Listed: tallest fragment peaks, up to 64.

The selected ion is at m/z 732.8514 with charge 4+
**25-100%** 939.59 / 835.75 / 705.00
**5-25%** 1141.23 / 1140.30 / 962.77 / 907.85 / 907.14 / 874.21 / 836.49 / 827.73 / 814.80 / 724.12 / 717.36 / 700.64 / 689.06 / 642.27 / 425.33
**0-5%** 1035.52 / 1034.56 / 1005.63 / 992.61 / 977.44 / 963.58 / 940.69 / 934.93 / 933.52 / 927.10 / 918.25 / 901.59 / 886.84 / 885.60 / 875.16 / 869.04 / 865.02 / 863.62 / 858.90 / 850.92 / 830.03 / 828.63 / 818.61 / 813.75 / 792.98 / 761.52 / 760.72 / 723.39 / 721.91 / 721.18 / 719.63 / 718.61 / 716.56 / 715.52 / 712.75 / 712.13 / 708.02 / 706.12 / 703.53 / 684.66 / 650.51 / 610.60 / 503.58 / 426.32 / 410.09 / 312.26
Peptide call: IPVDPKPEEPTSFFYM[+15.9949]SEDALEKDK [0.99]
Chemical formula: C132H198N28O45S; Precursor error: -0.7 ppm; From protein: Arb2 domain-containing protein (CGI_10003651, K1R8U3); Residues: 178-202; Residues the ladder does not order: I1-P2, V3-D4, P5-E9, P10-T11, S12-M16, S17-K25
Peak identities:
* 835.75 = y21+++
* 907.14 = y23+++
* 1140.30 = y19++ or b20-H2O++
* 425.33 = b4
* 1034.56 = y9
* 863.62 = y14++
* 1035.52 = y9 iso1
* 1005.63 = b9
* 426.32 = b4 iso1

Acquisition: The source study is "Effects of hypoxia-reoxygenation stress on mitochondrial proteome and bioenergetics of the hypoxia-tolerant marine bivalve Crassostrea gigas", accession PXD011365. Sample organism: Magallana gigas. Sample details: material: gill mitochondria; extract: phosphoprotein-enriched mitochondrial proteins. For digestion, trypsin was used. Fragment tolerance: 0.5 m/z.